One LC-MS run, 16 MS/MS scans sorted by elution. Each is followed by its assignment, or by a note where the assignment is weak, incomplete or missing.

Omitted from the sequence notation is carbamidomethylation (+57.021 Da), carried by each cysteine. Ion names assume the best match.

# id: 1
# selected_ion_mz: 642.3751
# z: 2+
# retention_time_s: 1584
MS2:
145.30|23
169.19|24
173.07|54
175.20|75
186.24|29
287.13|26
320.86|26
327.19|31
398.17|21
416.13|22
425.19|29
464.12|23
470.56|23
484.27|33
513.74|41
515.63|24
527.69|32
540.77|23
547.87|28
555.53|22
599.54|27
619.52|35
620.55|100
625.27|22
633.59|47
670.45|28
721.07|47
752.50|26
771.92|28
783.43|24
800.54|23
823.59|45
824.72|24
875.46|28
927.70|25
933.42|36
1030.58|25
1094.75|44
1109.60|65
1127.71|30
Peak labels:
mz,ion
175.20,y1
484.27,y4
470.56,y8++
173.07,b2
800.54,b8
1109.60,b11
555.53,b11++
752.50,y6-NH3
327.19,b4-H2O
783.43,b8-NH3
416.13,a5
633.59,parent-H2O++
Candidate: TAATVAERPVLR [probable]
Mass error: -0.1 ppm; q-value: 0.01; Protein: Uroporphyrinogen decarboxylase (hemE, B7KUD0); Residues: 6-17; Observed mass: 1282.736 Da

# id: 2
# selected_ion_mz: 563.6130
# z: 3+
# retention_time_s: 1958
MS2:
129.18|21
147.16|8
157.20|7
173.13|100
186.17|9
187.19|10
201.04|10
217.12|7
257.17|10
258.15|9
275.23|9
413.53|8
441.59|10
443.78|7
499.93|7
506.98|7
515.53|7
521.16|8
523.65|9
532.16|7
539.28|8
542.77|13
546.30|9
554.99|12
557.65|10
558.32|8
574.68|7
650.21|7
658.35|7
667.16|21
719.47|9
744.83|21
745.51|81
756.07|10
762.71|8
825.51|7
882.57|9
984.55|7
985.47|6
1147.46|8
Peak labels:
mz,ion
147.16,y1
275.23,y2
719.47,y6
984.55,y8
1147.46,y9
574.68,y9++
667.16,y11++
744.83,y13++
201.04,b2
129.18,y1-H2O
257.17,y2-H2O
173.13,a2
557.65,parent-H2O+++
Candidate: SIGVGQYQHDVTEQK [confident]
Mass error: +0.4 ppm; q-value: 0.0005; Observed mass: 1687.817 Da

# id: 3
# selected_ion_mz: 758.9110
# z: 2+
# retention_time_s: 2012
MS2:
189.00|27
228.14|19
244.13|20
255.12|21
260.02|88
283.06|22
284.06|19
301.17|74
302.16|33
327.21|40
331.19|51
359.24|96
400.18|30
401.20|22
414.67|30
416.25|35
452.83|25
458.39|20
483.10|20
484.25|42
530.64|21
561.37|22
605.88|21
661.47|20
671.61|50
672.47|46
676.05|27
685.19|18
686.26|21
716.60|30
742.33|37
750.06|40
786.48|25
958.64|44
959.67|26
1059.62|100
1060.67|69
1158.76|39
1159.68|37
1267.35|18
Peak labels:
mz,ion
416.25,y4
671.61,y6
786.48,y7
958.64,y9
1059.62,y10
530.64,y10++
1158.76,y11
189.00,b2
260.02,b3
359.24,b4
458.39,b5
331.19,a4
750.06,parent-H2O++
959.67,y9 M+1
1060.67,y10 M+1
Candidate: MGAVVTATDVRPATK [confident]
Mass error: -0.3 ppm; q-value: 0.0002; Observed mass: 1515.807 Da

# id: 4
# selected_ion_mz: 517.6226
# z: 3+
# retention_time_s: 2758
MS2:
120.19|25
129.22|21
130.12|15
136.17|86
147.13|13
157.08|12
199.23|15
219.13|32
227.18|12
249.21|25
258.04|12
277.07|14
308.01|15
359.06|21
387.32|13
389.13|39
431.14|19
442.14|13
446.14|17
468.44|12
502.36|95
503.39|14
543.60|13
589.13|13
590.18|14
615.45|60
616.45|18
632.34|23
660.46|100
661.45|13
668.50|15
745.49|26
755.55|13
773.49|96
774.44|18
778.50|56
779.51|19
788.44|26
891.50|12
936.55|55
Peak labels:
mz,ion
147.13,y1
389.13,y3
502.36,y4
615.45,y5
778.50,y6
891.50,y7
660.46,b6
773.49,b7
387.32,b7++
936.55,b8
136.17,Y immonium
503.39,y4 M+1
616.45,y5 M+1
661.45,b6 M+1
774.44,b7 M+1
779.51,y6 M+1
Candidate: TRTETALYILNQK [confident]
Mass error: -0.3 ppm; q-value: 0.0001; Protein: Ribonuclease E (rne, A0AAX3WBP7); Residues: 711-723; Observed mass: 1549.846 Da

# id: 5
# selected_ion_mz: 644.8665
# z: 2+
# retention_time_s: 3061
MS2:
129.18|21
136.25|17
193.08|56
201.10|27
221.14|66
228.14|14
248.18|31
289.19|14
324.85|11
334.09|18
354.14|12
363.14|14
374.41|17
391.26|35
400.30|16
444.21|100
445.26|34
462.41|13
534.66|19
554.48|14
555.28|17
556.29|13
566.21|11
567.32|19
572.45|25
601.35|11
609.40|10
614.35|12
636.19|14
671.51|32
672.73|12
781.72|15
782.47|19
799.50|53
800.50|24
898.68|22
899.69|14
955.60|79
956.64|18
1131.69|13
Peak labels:
mz,ion
248.18,y2
444.21,y4
572.45,y5
671.51,y6
799.50,y7
400.30,y7++
898.68,y8
955.60,y9
221.14,b2
334.09,b3
391.26,b4
129.18,y1-H2O
555.28,y5-NH3
782.47,y7-NH3
601.35,b6-NH3
193.08,a2
462.41,a5
636.19,parent-H2O++
136.25,Y immonium
445.26,y4 M+1
800.50,y7 M+1
899.69,y8 M+1
956.64,y9 M+1
Candidate: GYLGVQVQPVTK [confident]
Mass error: -0.2 ppm; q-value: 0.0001; Observed mass: 1287.718 Da

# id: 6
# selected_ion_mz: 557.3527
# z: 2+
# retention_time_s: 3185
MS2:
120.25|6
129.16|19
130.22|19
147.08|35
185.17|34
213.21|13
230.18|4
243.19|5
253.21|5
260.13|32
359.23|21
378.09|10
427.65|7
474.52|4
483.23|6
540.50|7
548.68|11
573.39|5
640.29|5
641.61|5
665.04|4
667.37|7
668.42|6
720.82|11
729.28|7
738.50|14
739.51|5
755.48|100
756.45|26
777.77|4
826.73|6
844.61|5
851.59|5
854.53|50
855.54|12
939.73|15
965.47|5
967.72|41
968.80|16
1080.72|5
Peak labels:
mz,ion
147.08,y1
260.13,y2
359.23,y3
844.61,y8
640.29,b6
755.48,b7
854.53,b8
967.72,b9
129.16,y1-H2O
243.19,y2-NH3
253.21,b2-NH3
738.50,b7-NH3
378.09,b7++ or y7-H2O++
548.68,parent-H2O++
739.51,b7-NH3 M+1
855.54,b8 M+1
968.80,b9 M+1
Candidate: LRASVLDVLK [confident]
Mass error: -0.8 ppm; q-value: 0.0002; Protein: Small ribosomal subunit protein uS8 (rpsH, A0A1S1PAI5); Residues: 31-40; Observed mass: 1112.691 Da

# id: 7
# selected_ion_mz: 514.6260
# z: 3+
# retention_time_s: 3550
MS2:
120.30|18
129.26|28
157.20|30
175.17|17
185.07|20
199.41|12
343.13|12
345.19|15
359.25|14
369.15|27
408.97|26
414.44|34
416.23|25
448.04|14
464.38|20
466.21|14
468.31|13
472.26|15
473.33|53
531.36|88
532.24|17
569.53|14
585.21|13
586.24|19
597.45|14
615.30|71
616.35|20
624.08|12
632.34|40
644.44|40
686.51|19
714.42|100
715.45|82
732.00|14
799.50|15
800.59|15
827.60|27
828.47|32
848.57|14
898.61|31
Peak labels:
mz,ion
175.17,y1
345.19,y3
416.23,y4
531.36,y5
644.44,y6
828.47,y8
464.38,y9++
615.30,b5
714.42,b6
827.60,b7
414.44,b7++
898.61,b8
157.20,y1-H2O
468.31,b4-H2O
532.24,y5 M+1
616.35,b5 M+1
Candidate: RISEEVLALDAVAR [confident]
Mass error: -0.7 ppm; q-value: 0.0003; Observed mass: 1540.856 Da

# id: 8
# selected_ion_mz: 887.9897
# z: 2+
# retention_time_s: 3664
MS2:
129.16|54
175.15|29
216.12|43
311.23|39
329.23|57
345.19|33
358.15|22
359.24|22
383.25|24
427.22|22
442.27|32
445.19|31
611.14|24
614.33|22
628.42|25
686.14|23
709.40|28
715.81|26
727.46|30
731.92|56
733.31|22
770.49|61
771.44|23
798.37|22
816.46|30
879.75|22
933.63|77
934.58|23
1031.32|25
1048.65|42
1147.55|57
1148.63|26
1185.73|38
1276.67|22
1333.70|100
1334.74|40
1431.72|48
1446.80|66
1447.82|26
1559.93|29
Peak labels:
mz,ion
175.15,y1
770.49,y7
933.63,y8
1048.65,y9
1147.55,y10
1276.67,y11
1333.70,y12
1446.80,y13
1559.93,y14
216.12,b2
329.23,b3
442.27,b4
628.42,b6
727.46,b7
311.23,b3-H2O
709.40,b7-H2O
771.44,y7 M+1
934.58,y8 M+1
1148.63,y10 M+1
1334.74,y12 M+1
1447.82,y13 M+1
Candidate: SKLLGEVDYPNAVTLR [confident]
Mass error: +1.3 ppm; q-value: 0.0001; Protein: dTDP-4-dehydrorhamnose reductase (TK0001_1611, A0A2N9ALN2); Residues: 134-149; Observed mass: 1773.965 Da

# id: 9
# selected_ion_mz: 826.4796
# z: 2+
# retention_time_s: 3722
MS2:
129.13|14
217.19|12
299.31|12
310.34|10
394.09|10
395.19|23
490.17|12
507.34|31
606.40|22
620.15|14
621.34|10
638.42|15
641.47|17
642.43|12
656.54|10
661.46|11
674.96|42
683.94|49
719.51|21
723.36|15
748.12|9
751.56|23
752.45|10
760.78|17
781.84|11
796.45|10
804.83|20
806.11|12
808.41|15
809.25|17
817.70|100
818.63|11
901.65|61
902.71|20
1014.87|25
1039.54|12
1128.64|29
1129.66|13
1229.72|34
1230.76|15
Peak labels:
mz,ion
507.34,y5
606.40,y6
804.83,y8
901.65,y9
1014.87,y10
1229.72,y12
683.94,y13++
719.51,y14++
638.42,b6
751.56,b7
129.13,y1-H2O
395.19,a4
723.36,a7
1128.64,y11 or b11-NH3
817.70,parent-H2O++
752.45,b7 M+1
902.71,y9 M+1
1230.76,y12 M+1
Candidate: ITAHTNLPVVVGFGVK [confident]
Mass error: -0.7 ppm; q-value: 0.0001; Protein: Tryptophan synthase alpha chain (trpA, A9VWE9); Residues: 201-216; Observed mass: 1650.945 Da

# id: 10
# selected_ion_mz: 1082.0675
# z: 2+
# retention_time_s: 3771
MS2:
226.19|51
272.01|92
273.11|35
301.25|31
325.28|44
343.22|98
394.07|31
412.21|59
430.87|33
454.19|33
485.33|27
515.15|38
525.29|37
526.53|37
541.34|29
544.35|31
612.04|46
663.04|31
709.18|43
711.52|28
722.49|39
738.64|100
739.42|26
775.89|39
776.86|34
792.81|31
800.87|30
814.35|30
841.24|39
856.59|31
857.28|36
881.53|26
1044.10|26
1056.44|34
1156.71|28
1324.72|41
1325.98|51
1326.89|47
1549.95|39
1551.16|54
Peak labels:
mz,ion
738.64,y7
1156.71,y11
1324.72,y13
663.04,y13++
1549.95,y15
775.89,y15++
711.52,b8
454.19,b5-H2O
525.29,b6-H2O
272.01,y2 or b3
325.28,b4-H2O or y3-H2O
343.22,y3 or b4
Candidate: SAIAEAAPQPAFEAAPQAVAPR [probable]
Mass error: +3.9 ppm; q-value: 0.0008; Protein: Cell divisionFtsK/SpoIIIE (Mchl_4404, B7KN63); Residues: 390-411; Observed mass: 2162.120 Da

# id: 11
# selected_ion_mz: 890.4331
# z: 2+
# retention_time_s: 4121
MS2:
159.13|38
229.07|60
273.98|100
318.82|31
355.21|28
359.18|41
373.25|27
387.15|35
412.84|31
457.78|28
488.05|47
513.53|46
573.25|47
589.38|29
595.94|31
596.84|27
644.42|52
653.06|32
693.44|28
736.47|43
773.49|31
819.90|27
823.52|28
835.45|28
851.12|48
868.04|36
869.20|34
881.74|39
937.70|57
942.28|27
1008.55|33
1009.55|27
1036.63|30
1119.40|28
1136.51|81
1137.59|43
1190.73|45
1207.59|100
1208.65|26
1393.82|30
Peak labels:
mz,ion
488.05,y4
589.38,y5
736.47,y6
823.52,y7
937.70,y8
1008.55,y9
1136.51,y11
1207.59,y12
1393.82,y13
273.98,b3
387.15,b4
573.25,b5
644.42,b6
1119.40,y11-NH3
359.18,a4
881.74,parent-H2O++
159.13,W immonium
1009.55,y9 M+1
1137.59,y11 M+1
1208.65,y12 M+1
Candidate: AAMIWAGAANSFTNQAR [confident]
Mass error: -0.3 ppm; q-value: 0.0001; Protein: DUF3313 domain-containing protein (KEC54_18850, A0A1P8QRK5); Residues: 190-206; Observed mass: 1778.852 Da

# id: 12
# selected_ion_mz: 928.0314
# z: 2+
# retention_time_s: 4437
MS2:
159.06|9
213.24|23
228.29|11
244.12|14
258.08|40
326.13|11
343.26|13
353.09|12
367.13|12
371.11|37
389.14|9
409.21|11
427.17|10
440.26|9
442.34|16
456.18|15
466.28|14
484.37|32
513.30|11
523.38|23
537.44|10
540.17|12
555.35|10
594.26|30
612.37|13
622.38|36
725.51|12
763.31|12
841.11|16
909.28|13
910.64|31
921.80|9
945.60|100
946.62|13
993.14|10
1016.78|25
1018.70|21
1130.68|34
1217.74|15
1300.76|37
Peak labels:
mz,ion
389.14,y3
945.60,y9
1016.78,y10
1130.68,y11
622.38,y12++
1300.76,y13
159.06,b2
258.08,b3
371.11,b4
484.37,b5
555.35,b6
612.37,b7
725.51,b8
910.64,b10
466.28,b5-H2O
537.44,b6-H2O
594.26,b7-H2O
343.26,a4
946.62,y9 M+1
Candidate: SAVLLAGLNAPGTTTVIEK [confident]
Mass error: +1.1 ppm; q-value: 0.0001; Protein: 3-phosphoshikimate 1-carboxyvinyltransferase (aroA, B7KZL6); Residues: 180-198; Observed mass: 1854.048 Da

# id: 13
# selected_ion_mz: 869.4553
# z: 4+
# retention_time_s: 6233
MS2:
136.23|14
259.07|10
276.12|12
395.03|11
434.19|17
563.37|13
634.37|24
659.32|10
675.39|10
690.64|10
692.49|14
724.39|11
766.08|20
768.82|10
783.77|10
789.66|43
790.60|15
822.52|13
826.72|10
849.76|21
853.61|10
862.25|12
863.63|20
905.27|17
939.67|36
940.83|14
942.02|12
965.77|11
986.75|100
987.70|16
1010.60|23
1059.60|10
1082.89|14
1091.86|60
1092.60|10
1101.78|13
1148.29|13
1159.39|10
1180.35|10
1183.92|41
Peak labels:
mz,ion
276.12,y2
434.19,y4
563.37,y5
634.37,y6
939.67,y9
1010.60,y10
905.27,b17++
986.75,b18++
690.64,b19+++
1091.86,b20++
1148.29,b21++
766.08,b21+++
1183.92,b22++
789.66,b22+++
1092.60,y11-NH3
692.49,b7-NH3
1082.89,b20-H2O++
136.23,Y immonium
940.83,y9 M+1
Candidate: LKGVDVPAERAPSMIDEYPILAVAASFAEGTTR [probable]
Mass error: +1.6 ppm; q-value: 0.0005; Protein: 3-phosphoshikimate 1-carboxyvinyltransferase (aroA, B7KZL6); Residues: 315-347; Observed mass: 3473.792 Da

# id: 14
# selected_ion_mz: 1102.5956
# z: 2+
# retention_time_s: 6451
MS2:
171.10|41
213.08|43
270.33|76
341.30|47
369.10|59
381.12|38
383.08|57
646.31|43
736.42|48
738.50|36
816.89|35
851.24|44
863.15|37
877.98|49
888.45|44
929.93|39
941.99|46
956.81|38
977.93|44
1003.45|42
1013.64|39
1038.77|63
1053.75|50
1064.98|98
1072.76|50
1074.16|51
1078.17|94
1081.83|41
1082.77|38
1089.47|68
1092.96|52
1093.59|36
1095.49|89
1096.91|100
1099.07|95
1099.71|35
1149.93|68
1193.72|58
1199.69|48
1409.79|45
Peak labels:
mz,ion
646.31,y6
1193.72,y11
1409.79,y13
171.10,b2
270.33,b3
1093.59,parent-H2O++
Candidate: IGVLVALESEGDVEFLSTLGR [probable]
Mass error: +1.4 ppm; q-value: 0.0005; Protein: Elongation factor Ts (tsf, A9W4G4); Residues: 167-187; Observed mass: 2203.177 Da

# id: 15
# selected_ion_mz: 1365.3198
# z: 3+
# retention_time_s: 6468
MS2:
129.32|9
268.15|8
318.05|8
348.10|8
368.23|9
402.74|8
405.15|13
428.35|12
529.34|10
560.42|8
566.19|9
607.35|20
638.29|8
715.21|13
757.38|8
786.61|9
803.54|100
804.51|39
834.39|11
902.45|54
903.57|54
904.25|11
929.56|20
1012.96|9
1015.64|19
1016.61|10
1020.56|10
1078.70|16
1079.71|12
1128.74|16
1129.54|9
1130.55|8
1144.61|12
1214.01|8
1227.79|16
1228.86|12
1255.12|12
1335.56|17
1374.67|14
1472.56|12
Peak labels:
mz,ion
405.15,y3
607.35,y5
803.54,y7
902.45,y8
1015.64,y9
1128.74,y10
1227.79,y11
1078.70,y20++
834.39,b8
1020.56,a10
804.51,y7 M+1
1016.61,y9 M+1
1129.54,y10 M+1
1228.86,y11 M+1
Candidate: TTDVTGVCTLPEGTEM[+15.9949]VMPGDNVTMDVVLIVPVAMEEK [possible] / TTDVTGVCTLPEGTEMVM[+15.9949]PGDNVTMDVVLIVPVAMEEK [unlikely] / TTDVTGVCTLPEGTEMVMPGDNVTM[+15.9949]DVVLIVPVAMEEK [unlikely]
The doubt is over which residue is modified.
Observed mass: 4092.938 Da

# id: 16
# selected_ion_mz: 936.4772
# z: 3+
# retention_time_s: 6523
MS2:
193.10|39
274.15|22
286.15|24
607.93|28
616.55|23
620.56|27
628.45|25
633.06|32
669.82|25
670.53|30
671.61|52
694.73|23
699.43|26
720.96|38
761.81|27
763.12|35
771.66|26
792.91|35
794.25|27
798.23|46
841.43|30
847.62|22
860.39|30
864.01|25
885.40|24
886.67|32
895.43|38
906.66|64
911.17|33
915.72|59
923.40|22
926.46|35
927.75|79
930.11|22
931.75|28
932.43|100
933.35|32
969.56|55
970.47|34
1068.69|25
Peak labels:
mz,ion
193.10,y2
286.15,b3
1068.69,b10
671.61,b13++
720.96,b14++
771.66,b15++
798.23,y23+++ or b16-H2O++
911.17,b18-H2O++ or y18-H2O++
Candidate: IDGMKPIDVVTGDVTALLDGFRETASS [probable]
Mass error: +1.4 ppm; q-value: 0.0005; Protein: Adenylate kinase (adk, A9W4R9); Residues: 174-200; Observed mass: 2806.410 Da

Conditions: The sample material stems from Methylorubrum extorquens PA1. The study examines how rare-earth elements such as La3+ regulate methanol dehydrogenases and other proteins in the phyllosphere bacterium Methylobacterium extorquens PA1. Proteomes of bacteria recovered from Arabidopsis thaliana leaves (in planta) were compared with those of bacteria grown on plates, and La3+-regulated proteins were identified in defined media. Sample conditions: strain: PA1; material: bacterial cells. The peptides result from digestion with trypsin. The mass spectrometer used was Orbitrap Fusion, with HCD as the fragmentation method. Fragment masses are of low resolution, good to about 0.5 m/z.